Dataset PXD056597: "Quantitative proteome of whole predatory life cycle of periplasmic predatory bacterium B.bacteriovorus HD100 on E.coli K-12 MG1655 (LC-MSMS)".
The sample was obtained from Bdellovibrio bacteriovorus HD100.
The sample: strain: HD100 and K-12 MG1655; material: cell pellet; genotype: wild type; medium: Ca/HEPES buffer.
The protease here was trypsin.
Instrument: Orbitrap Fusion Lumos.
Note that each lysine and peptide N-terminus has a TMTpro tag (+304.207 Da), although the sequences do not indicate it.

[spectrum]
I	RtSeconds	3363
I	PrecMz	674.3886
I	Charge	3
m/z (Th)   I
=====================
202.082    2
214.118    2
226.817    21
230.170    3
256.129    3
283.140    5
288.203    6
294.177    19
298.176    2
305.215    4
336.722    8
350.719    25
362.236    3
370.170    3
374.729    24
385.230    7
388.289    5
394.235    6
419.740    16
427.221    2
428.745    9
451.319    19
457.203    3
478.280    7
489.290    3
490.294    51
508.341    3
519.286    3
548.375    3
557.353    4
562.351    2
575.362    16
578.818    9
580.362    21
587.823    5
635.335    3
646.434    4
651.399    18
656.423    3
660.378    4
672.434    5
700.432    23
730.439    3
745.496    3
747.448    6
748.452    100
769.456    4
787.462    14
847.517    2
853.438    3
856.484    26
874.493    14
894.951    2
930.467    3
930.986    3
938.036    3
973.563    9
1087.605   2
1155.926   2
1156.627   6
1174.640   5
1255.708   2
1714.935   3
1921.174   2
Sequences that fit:
1. GQPLSSVNSVPAEK, probability 0.99
PTMs: only the fixed ones
Chemical formula: C76[13C]14H151N19[15N]4O28
Calculated mass: 2020.1450 Da
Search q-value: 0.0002
Taxon: Bdellovibrio bacteriovorus
Observed mass: 2020.144 Da
Assignments: 451.319 is y1 | 580.362 is y2 | 651.399 is y3 | 748.452 is y4 | 374.729 is y4(2+) | 847.517 is y5 | 362.236 is b1 | 490.294 is b2 | 700.432 is b4 | 787.462 is b5 | 874.493 is b6 | 973.563 is b7 | 1087.605 is b8 | 1174.640 is b9 | 562.351 is y2-H2O | 730.439 is y4-H2O | 769.456 is b5-H2O | 856.484 is b6-H2O | 1156.627 is b9-H2O | 672.434 is a4 | 202.082 is internal-NS | 214.118 is internal-VN | 298.176 is internal-PLS | 305.215 is tag ion